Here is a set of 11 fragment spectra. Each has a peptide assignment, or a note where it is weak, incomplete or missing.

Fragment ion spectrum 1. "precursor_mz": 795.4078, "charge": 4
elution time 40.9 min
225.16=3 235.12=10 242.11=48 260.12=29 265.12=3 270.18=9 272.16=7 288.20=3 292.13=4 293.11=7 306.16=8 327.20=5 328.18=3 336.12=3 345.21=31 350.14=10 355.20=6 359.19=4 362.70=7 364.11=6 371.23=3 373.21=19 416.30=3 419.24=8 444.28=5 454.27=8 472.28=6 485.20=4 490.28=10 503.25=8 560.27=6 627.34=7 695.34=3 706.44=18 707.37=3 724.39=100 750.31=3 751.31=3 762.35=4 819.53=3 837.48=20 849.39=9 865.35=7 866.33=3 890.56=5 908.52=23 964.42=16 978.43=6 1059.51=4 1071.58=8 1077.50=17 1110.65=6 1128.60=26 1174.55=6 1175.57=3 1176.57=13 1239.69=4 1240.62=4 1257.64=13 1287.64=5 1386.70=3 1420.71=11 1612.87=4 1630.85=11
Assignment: unidentified

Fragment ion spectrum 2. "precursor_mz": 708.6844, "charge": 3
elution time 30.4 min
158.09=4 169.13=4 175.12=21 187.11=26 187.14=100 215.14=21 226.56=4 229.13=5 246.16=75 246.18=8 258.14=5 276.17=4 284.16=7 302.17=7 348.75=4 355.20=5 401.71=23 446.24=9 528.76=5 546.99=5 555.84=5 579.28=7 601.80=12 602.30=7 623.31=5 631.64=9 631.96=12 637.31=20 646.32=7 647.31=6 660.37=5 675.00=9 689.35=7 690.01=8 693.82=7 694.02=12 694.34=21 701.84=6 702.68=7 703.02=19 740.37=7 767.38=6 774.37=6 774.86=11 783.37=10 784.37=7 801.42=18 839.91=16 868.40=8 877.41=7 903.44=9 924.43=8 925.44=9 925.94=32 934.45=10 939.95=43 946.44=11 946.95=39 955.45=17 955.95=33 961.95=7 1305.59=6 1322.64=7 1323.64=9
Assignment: FLQEEAEKM(ox)KQ(deam)VAEEAAR 30%
Annotation: 158.09 is y1-NH3; 175.12 is y1; 229.13 is y2-NH3; 246.16 is y2; 446.24 is y4; 579.28 is y15+++; 646.32 is y6; 647.31 is b5; 702.68 is precursor-H2O+++; 703.02 is precursor-NH3+++; 839.91 is b14++; 868.40 is y15++; 939.95 is b16++

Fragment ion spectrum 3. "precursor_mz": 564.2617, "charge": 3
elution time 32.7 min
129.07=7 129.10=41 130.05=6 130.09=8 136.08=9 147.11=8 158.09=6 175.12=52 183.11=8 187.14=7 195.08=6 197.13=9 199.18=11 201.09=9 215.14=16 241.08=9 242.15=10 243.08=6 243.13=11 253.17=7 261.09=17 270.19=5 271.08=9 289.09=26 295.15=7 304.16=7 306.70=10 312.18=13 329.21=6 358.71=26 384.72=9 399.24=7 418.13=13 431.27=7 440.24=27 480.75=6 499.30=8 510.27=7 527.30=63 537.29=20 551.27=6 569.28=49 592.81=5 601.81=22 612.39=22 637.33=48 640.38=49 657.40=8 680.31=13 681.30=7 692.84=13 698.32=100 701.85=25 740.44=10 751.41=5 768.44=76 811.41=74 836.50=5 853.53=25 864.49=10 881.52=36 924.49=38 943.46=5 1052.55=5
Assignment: (fo)-EMEAELEDERKQR 80%
Annotation: 130.05 is a1; 158.09 is y1-NH3; 175.12 is y1; 261.09 is a2; 271.08 is b2-H2O; 289.09 is b2; 358.71 is y5++; 418.13 is b3; 431.27 is y3; 480.75 is y7++; 537.29 is y8++; 592.81 is y9-H2O++; 601.81 is y9++; 637.33 is y10++; 692.84 is y11-H2O++; 701.85 is y11++; 943.46 is y7-NH3

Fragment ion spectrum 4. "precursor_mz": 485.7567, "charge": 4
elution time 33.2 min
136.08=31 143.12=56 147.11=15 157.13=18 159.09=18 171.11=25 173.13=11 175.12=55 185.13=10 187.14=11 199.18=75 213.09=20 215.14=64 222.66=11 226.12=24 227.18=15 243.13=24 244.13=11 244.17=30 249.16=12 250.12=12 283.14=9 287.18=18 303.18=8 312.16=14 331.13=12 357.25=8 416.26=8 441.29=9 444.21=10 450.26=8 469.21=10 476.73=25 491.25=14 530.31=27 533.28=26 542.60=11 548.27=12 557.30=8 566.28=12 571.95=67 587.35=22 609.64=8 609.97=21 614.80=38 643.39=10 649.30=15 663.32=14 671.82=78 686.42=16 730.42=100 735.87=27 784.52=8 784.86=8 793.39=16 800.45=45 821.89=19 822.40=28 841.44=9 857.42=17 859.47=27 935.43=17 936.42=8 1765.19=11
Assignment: ILAGDKNYITM(diox)DELRR 85%
Matched intensity: 52%; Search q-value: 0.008
Annotation: 136.08 is imm(Y); 157.13 is internal LA-CO; 175.12 is y1; 185.13 is internal LA; 187.14 is internal IT-CO; 199.18 is a2; 215.14 is internal IT; 222.66 is y3++; 227.18 is b2; 243.13 is internal EL; 244.13 is internal DK; 287.18 is y4++; 476.73 is y7++; 533.28 is y8++; 548.27 is y13+++; 571.95 is y14+++; 609.64 is y15+++; 614.80 is y9++; 663.32 is y10-NH3++; 671.82 is y10++; 735.87 is y11++; 793.39 is y12++; 821.89 is y13++; 822.40 is y13++ isotope; 857.42 is y14++; 935.43 is y7-NH3

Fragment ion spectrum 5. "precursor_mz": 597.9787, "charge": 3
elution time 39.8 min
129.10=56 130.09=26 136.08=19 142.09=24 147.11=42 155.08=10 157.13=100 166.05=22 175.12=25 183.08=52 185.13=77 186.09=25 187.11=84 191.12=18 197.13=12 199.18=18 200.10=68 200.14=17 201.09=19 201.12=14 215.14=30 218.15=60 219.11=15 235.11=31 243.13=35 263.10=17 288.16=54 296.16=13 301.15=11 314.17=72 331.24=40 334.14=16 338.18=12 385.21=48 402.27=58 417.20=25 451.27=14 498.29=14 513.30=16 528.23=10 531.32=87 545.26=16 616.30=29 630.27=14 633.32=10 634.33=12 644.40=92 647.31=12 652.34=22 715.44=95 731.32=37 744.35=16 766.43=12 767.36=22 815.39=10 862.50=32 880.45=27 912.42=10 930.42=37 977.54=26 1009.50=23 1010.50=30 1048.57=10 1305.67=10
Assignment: AQTK(cm)EQADFALEALAK 35%; AQTK(cm)EQADFAIEALAK 35%
The I/L forms fit the peaks equally well.
Annotation under the best match: 129.10 is y1-H2O; 130.09 is y1-NH3; 147.11 is y1; 157.13 is internal AL-CO; 183.08 is b2-NH3; 185.13 is internal AL; 191.12 is internal FA-CO; 200.10 is b2; 200.14 is y2-H2O; 201.09 is internal EA; 201.12 is y2-NH3; 215.14 is internal LE-CO; 218.15 is y2; 219.11 is internal FA; 235.11 is internal DF-CO; 243.13 is internal LE; 263.10 is internal DF; 288.16 is internal TK(cm); 296.16 is internal ALE-H2O; 301.15 is b3; 314.17 is internal ALE; 331.24 is y3; 334.14 is internal ADF; 385.21 is internal ALEA; 402.27 is y4; 417.20 is internal TK(cm)E; 513.30 is y5-H2O; 531.32 is y5; 545.26 is internal QTK(cm)E; 616.30 is b5; 644.40 is y6; 715.44 is y7; 744.35 is b6; 815.39 is b7; 862.50 is y8; 930.42 is b8; 977.54 is y9; 1048.57 is y10; 1305.67 is y12

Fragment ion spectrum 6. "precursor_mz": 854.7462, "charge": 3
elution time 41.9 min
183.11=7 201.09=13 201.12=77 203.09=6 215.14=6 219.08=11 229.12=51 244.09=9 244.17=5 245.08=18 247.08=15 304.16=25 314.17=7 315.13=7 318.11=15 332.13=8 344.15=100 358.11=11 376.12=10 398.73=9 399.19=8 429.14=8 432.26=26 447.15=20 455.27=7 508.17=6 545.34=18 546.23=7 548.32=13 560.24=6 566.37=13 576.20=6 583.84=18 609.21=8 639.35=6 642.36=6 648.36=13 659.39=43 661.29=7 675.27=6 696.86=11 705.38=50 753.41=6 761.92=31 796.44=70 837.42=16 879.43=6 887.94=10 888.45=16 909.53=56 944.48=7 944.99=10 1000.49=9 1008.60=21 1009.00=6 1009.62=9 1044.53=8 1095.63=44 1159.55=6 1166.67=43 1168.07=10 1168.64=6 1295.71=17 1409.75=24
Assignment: VEDMAELTC(triox)LNEASVLHNLKER 90%
Matched intensity: 89%; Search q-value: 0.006
Annotation: 201.09 is internal AE; 201.12 is a2; 203.09 is internal MA; 215.14 is internal LT; 219.08 is internal DM-CO; 229.12 is b2; 244.09 is internal NE; 245.08 is internal ED; 247.08 is internal DM; 304.16 is y2; 314.17 is internal AEL; 315.13 is internal NEA; 318.11 is internal DMA; 332.13 is internal MAE; 344.15 is b3; 358.11 is internal EDM-H2O; 376.12 is internal EDM; 398.73 is y6++; 432.26 is y3; 455.27 is y7++; 508.17 is internal C(triox)LNE; 545.34 is y4; 546.23 is b5; 548.32 is y9++; 583.84 is y10++; 639.35 is y11-H2O++; 642.36 is y5-NH3; 648.36 is y11++; 659.39 is y5; 675.27 is b6; 696.86 is y12-NH3++; 705.38 is y12++; 753.41 is y13-NH3++; 761.92 is y13++; 796.44 is y6; 837.42 is y14++; 879.43 is y15-NH3++; 887.94 is y15++; 888.45 is y15++ isotope; 909.53 is y7; 944.48 is y16++; 1000.49 is y17-NH3++; 1008.60 is y8; 1009.00 is y17++; 1044.53 is y18++; 1095.63 is y9; 1166.67 is y10; 1295.71 is y11; 1409.75 is y12

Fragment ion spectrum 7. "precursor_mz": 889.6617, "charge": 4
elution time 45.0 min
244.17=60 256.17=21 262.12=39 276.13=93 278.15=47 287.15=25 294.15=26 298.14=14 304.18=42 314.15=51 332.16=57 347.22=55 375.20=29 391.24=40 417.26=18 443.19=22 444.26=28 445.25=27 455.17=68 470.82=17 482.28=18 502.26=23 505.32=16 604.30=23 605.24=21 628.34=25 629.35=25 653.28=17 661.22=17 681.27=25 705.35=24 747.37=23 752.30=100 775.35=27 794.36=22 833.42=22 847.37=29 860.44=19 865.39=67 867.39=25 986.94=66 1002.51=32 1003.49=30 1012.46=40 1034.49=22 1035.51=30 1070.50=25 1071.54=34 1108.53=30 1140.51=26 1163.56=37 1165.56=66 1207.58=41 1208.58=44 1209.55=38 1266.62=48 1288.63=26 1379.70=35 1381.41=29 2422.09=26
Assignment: FRC(triox)PEALFQPSFLGM(ox)ESC(pam)GIHETTFNSIMK 30%; FRC(triox)PEALFQP(ox)SFLGMESC(pam)GIHETTFNSIMK 5%
Localization is not certain.
Annotation under the best match: 278.15 is y2; 287.15 is b2-NH3; 298.14 is internal PEA; 304.18 is b2; 314.15 is internal PSF-H2O; 332.16 is internal PSF; 391.24 is y3; 445.25 is internal PSFL; 455.17 is b3; 502.26 is internal PSFLG; 604.30 is y10++; 653.28 is a5; 681.27 is b5; 752.30 is b6; 847.37 is b7-H2O; 865.39 is b7; 1012.46 is b8; 1034.49 is y27+++; 1140.51 is b9; 1207.58 is y10; 1208.58 is y10 isotope; 2422.09 is b21-CH4SO

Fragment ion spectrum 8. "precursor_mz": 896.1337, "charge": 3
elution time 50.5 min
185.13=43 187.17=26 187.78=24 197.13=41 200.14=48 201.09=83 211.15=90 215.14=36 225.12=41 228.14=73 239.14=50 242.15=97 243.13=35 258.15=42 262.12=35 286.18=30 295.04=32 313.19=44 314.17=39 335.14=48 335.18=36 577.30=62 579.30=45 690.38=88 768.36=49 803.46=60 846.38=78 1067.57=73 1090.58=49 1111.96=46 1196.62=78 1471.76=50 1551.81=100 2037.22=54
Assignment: INFDVNGYIVGANIETYLLEK(cm)SR 35%
Annotation: 200.14 is a2; 228.14 is b2; 335.14 is internal NGY; 577.30 is y4; 690.38 is y5; 803.46 is y6; 1067.57 is y8; 1090.58 is y19-NH3++; 1196.62 is y9; 1551.81 is y13

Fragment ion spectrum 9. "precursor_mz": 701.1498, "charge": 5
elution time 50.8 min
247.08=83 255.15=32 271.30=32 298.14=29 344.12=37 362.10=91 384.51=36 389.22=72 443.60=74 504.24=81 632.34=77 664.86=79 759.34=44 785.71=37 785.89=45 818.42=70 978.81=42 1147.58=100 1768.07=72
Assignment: N(deam)MDPLNDNIATLLHQSSDKFVSELWKDVDR 55%
Annotation: 247.08 is b2; 344.12 is internal NDN; 362.10 is b3; 389.22 is y3; 504.24 is y4; 632.34 is y5; 818.42 is y6; 1147.58 is y9

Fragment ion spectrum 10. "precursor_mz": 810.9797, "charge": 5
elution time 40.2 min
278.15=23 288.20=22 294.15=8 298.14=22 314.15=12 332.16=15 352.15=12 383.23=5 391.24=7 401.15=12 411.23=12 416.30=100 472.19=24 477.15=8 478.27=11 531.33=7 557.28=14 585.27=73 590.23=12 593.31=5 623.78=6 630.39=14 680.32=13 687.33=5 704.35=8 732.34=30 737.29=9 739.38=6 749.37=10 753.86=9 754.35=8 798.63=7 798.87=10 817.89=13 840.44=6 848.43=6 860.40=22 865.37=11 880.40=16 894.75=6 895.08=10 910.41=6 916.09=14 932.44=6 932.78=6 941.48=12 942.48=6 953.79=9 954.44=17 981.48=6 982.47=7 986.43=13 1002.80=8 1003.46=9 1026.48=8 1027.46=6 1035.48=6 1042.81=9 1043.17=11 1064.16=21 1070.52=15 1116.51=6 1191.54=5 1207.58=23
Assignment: C(pam)PEALFQPSFLGMESC(pam)GIHETTFNSIM(ox)KC(pam)DVDIR with an M+3 precursor 40%; C(pam)PEALFQPSFLGM(ox)ESC(pam)GIHETTFNSIMKC(pam)DVDIR with an M+3 precursor 10%
Localization is not certain.
Annotation under the best match: 288.20 is y2; 298.14 is internal PEA; 314.15 is internal PSF-H2O; 332.16 is internal PSF; 401.15 is b3; 411.23 is internal PEAL; 472.19 is b4; 557.28 is a5; 585.27 is b5; 704.35 is a6; 732.34 is b6; 860.40 is b7; 1026.48 is b9-H2O; 1027.46 is b9-NH3

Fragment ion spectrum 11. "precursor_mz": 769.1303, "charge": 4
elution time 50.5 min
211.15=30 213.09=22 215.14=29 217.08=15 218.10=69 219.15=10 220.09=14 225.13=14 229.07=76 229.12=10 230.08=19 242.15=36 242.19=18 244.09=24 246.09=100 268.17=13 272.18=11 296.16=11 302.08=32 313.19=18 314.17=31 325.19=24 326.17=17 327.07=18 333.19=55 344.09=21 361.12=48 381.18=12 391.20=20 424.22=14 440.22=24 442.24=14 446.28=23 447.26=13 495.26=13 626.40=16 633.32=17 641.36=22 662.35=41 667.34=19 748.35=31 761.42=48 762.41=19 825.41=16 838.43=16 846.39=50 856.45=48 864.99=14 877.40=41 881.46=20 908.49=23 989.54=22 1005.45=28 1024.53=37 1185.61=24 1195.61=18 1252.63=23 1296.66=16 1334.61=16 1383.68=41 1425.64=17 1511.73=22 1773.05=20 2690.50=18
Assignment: NMDPLNDNIATLLHQSSDK(cm)FVSELWK 40%
Annotation: 218.10 is a2; 229.07 is b2-NH3; 246.09 is b2; 325.19 is internal PLN; 326.17 is internal DPL; 333.19 is y2; 344.09 is b3-NH3; 361.12 is b3; 440.22 is internal DPLN; 446.28 is y3; 662.35 is y5; 667.34 is internal PLNDNI; 761.42 is y6; 908.49 is y7; 1296.66 is y10; 1383.68 is y11; 1511.73 is y12

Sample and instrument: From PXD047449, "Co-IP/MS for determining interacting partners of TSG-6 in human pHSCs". The material is from Homo sapiens. Sample conditions: material: primary hepatic stellate cells; treatment: vehicle (PBS); time: 2 h; extract: anti-His tag co-immunoprecipitation. Enzyme: trypsin. Note that the data were acquired on Orbitrap Fusion with HCD fragmentation.